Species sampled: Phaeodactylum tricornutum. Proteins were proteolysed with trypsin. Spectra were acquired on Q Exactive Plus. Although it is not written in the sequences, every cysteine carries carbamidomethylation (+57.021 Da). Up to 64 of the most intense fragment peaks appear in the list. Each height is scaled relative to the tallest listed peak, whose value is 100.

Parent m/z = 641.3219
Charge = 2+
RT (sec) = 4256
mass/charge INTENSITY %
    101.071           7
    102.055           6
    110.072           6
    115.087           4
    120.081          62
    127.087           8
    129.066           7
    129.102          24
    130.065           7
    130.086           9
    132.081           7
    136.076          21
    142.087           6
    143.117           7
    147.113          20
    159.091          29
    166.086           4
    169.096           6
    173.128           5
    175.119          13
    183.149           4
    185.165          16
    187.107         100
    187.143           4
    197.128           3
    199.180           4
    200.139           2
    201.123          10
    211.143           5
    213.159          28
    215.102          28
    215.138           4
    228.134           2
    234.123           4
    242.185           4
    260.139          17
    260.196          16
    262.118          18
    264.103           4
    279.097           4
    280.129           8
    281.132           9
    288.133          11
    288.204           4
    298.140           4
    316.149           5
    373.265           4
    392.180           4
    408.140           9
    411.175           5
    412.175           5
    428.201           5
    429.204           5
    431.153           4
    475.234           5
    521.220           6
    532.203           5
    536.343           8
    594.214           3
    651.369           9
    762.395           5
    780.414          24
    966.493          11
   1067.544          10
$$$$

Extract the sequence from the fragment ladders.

The precursor at m/z 641.3219 with charge 2+ has a neutral mass of 1280.629 Da.

y ladder, read from the C-terminal end, beginning with water plus a proton (19.018):
y1 147.113: +128.095 = K
y2 260.196: +113.083 = L/I
y4 536.343: +276.147 = a gap that fits L/I + Y (order open)
y5 651.369: +115.026 = D
y6 780.414: +129.045 = E
y7 966.493: +186.079 = W
y8 1067.544: +101.051 = T
What remains between the final y ion and the whole peptide (MH+)? 214.09 = a gap that fits D + V (order open)

Beginning at a proton (1.007), read the b ions from the N-terminus:
b2 215.102: +214.095 = a gap that fits D + V (order open)
b3 316.149: +101.047 = T

What the steps support is [gap 214.095]TWED[gap 276.147]LK; they leave the rest open. L is written for L/I.

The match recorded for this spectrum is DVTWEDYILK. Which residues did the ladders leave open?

214.095 Da is DV, whose residues add up to 214.095.
276.147 Da is YI, whose residues add up to 276.147.
The whole peptide comes to 1280.629 Da, against 1280.629 measured.

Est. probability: 99%
Identified fragments:
147.113,y1+
260.196,y2+
536.343,y4+
651.369,y5+
780.414,y6+
966.493,y7+
1067.544,y8+
215.102,b2+
316.149,b3+
129.102,y1-H2O+
130.086,y1-NH3+
242.185,y2-H2O+
475.234,y7-NH3++
298.140,b3-H2O+
187.107,a2+
173.128,VT-CO internal
201.123,VT internal
260.139,TW-CO internal
279.097,DY internal
288.133,TW internal
392.180,DYI internal
408.140,EDY internal
431.153,WED internal
521.220,EDYI internal
532.203,TWED internal
102.055,Imm-E
136.076,Imm-Y
159.091,Imm-W